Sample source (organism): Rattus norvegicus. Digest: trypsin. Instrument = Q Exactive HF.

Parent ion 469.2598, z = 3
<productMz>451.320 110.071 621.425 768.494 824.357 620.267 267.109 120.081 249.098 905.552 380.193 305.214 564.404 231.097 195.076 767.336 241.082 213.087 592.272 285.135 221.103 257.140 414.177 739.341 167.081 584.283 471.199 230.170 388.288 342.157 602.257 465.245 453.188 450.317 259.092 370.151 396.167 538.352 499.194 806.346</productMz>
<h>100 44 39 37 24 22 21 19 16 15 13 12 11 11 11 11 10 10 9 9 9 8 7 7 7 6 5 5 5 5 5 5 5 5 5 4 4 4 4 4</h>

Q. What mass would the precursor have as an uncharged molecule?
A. Take the m/z, subtract 1.00728, multiply what remains by 3, and you get 1404.758 Da.

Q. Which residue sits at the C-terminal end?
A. Lysine (K).

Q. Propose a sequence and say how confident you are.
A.
* EEIEHFGIK[TMTpro] (99%)

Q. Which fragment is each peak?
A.
451.320  y1
564.404  y2
621.425  y3
768.494  y4
905.552  y5
259.092  b2
241.082  b2-H2O
620.267  b5-H2O
767.336  b6-H2O
824.357  b7-H2O
231.097  a2
249.098  internal EH-H2O
257.140  internal HF-CO
267.109  internal EH
285.135  internal HF
342.157  internal HFG
380.193  internal IEH
396.167  internal EHF-H2O
414.177  internal EHF
471.199  internal EHFG
110.071  imm H
120.081  imm F
305.214  cleaved tag

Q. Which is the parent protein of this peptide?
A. Septin-4 (Septin4, A0A096MJN4), residues 289 to 297; it is shared, with other genes numbering 1.